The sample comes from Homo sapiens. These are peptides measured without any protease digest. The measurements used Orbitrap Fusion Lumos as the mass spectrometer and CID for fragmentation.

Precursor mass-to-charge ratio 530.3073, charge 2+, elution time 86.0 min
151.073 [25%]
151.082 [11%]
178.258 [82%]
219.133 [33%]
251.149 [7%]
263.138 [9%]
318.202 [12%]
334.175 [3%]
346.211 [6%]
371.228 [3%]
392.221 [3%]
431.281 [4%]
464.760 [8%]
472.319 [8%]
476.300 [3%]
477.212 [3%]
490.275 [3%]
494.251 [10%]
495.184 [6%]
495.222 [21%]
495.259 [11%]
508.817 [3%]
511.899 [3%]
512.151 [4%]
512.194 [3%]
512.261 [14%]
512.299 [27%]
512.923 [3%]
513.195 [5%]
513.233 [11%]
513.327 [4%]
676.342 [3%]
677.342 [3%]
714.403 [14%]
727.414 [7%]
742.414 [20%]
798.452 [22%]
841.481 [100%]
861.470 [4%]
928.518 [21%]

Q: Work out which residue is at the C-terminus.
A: That is leucine or isoleucine (L/I).

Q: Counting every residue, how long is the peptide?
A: 10 amino acid residues.

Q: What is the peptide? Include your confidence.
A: VVFGPELVSL
How sure: 99%

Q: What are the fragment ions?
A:
y2: 219.133
y3: 318.202
b3: 346.211
y4: 431.281
y7: 714.403
b7: 742.414
b8: 841.481
y8: 861.470
b9: 928.518

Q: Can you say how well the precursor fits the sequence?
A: Against the calculated m/z of 530.3079, the error is -1.1 ppm.

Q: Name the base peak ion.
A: m/z 841.481, ion b8, the first 8 residues (VVFGPELV), charge 1+.

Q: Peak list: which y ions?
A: y2, y3, y4, y7 and y8.

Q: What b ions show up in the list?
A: b3, b7, b8 and b9.